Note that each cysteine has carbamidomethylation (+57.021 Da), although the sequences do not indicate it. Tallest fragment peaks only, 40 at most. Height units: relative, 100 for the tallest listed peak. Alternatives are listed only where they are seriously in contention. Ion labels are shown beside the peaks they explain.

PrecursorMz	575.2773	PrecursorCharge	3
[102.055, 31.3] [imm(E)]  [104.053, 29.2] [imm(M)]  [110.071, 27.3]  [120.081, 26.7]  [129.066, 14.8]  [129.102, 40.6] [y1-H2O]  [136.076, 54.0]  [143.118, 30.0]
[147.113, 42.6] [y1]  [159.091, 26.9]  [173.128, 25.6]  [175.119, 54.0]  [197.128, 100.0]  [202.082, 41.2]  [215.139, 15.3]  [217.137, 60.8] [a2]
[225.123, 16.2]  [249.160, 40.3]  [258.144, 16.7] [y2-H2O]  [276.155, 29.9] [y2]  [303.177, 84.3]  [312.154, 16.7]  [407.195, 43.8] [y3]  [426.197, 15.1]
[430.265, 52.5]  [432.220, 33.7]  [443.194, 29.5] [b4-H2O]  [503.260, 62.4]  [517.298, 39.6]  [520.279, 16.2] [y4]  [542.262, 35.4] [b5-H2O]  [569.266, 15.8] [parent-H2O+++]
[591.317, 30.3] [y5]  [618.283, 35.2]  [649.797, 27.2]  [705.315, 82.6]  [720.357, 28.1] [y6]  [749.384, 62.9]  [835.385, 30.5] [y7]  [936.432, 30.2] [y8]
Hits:
1) MIESVVETDEALMEK - 99%
PTMs: none
Formula: C72H122N16O28S2
Calculated mass: 1722.8056 Da

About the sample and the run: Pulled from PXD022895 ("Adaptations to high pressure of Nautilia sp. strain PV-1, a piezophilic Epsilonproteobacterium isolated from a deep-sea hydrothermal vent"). The material is from Nautilia sp. PV-1. Sample conditions: strain: PV-1; material: cells; genome: NZ_CP026530. The peptides result from digestion with trypsin. Note that the instrument was Q Exactive HF.